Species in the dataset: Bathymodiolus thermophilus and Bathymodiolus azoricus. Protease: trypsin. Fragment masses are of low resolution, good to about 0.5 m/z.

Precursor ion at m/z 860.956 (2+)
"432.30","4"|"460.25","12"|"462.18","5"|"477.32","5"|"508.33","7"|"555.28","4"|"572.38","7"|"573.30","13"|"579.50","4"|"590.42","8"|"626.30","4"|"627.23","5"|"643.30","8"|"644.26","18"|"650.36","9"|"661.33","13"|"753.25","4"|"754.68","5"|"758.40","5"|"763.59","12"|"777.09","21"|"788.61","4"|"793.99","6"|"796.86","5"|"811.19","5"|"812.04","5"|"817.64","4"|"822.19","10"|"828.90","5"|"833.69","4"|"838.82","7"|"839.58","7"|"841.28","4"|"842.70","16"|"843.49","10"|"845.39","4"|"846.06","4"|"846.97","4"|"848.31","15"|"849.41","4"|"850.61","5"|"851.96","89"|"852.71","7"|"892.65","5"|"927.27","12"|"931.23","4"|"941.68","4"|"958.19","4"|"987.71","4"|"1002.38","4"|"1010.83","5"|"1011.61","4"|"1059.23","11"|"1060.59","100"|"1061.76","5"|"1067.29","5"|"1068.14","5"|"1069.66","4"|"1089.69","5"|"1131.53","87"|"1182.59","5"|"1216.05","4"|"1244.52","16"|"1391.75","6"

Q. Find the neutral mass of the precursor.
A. It is 1719.897 Da, since (m/z − 1.00728) × 2 gives that value.

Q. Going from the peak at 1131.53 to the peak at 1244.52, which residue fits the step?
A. Subtraction gives 112.99, which matches the residue mass of leucine or isoleucine (L/I) (113.08).

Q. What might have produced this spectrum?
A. QSNFIAPSILAADFAR, probability 99%

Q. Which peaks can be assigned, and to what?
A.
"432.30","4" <?>|"460.25","12" <b_4-NH3>|"462.18","5" <?>|"477.32","5" <b_4>|"508.33","7" <y_4>|"555.28","4" <?>|"572.38","7" <b_5-H2O>|"573.30","13" <b_5-NH3>|"579.50","4" <y_5>|"590.42","8" <b_5>|"626.30","4" <?>|"627.23","5" <?>|"643.30","8" <b_6-H2O>|"644.26","18" <b_6-NH3>|"650.36","9" <y_6>|"661.33","13" <b_6>|"753.25","4" <?>|"754.68","5" <?>|"758.40","5" <b_7>|"763.59","12" <y_7>|"777.09","21" <?>|"788.61","4" <?>|"793.99","6" <?>|"796.86","5" <?>|"811.19","5" <?>|"812.04","5" <?>|"817.64","4" <?>|"822.19","10" <?>|"828.90","5" <?>|"833.69","4" <?>|"838.82","7" <?>|"839.58","7" <?>|"841.28","4" <?>|"842.70","16" <?>|"843.49","10" <?>|"845.39","4" <b_8>|"846.06","4" <?>|"846.97","4" <?>|"848.31","15" <?>|"849.41","4" <?>|"850.61","5" <?>|"851.96","89" <precursor-H2O++>|"852.71","7" <?>|"892.65","5" <?>|"927.27","12" <?>|"931.23","4" <?>|"941.68","4" <?>|"958.19","4" <?>|"987.71","4" <?>|"1002.38","4" <?>|"1010.83","5" <?>|"1011.61","4" <?>|"1059.23","11" <?>|"1060.59","100" <y_10>|"1061.76","5" <y_10 isotope>|"1067.29","5" <?>|"1068.14","5" <?>|"1069.66","4" <?>|"1089.69","5" <?>|"1131.53","87" <y_11>|"1182.59","5" <?>|"1216.05","4" <?>|"1244.52","16" <y_12>|"1391.75","6" <y_13>

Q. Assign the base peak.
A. At m/z 1060.59 the ion is y_10, which denotes the last 10 residues (PSILAADFAR), charge 1+.

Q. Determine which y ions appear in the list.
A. y4, y5, y6, y7, y10, y11, y12 and y13.

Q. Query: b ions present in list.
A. b4, b5, b6, b7 and b8.

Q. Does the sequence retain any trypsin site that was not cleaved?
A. Missed cleavages: none.